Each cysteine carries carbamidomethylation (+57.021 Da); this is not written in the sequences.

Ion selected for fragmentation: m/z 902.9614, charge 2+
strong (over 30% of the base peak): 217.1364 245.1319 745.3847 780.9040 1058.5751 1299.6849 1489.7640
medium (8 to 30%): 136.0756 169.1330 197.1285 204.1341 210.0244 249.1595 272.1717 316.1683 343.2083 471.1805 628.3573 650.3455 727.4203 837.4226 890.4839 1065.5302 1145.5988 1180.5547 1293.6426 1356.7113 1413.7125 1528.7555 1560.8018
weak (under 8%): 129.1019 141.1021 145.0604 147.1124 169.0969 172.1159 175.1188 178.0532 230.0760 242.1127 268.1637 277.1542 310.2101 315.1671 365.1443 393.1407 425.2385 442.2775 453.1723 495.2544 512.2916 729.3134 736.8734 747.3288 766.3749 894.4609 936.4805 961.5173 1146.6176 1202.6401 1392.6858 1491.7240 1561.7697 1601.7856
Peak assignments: 745.38: y13++ | 217.14: a2+ | 780.90: y14++ | 1489.76: y13+ | 245.13: b2+ | 136.08: Imm-Y | 1180.55: y10+ | 1293.64: y11+ | 316.17: b3+ | 197.13: internal PV | 204.13: y2+ | 169.13: internal PV-CO | 837.42: y7+ | 1560.80: y14+ | 1065.53: y9+ | 936.48: y8+ | 425.24: internal PVLD | 169.10: internal AP | 495.25: y4+ | 736.87: y13-NH3++ | 129.10: y1-H2O+ | 268.16: internal APV | 310.21: internal PVL | 1601.79: b14+ | 766.37: y6+ | 894.46: precursor-NH3++ | 512.29: b5+ | 147.11: y1+ | 141.10: internal AP-CO | 315.17: y3-NH3+
Top candidate: MIAPVLDEVARDYQGK (probable, 90%)
Mods: none
Elemental formula: C79H129N21O25S
Monoisotopic mass: 1803.9189 Da
Precursor error: -5.9 ppm
Share of listed intensity explained: 50%
Backbone bonds with an ion: 11 of 15
Protein: Thioredoxin (trxA, Q9X2T1)
Residues: 38-53
Protein's organism: Pseudomonas aeruginosa
Stretches of unproven order: M1-I2, P4-V5, R11-D12, Y13-Q14

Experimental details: The sample material stems from Pseudomonas aeruginosa PAO1. Conditions of this sample: strain: PAO1; material: cell lysate; medium: iron-starvation medium. Digestion enzyme: trypsin. The experiment used Q Exactive as its mass spectrometer.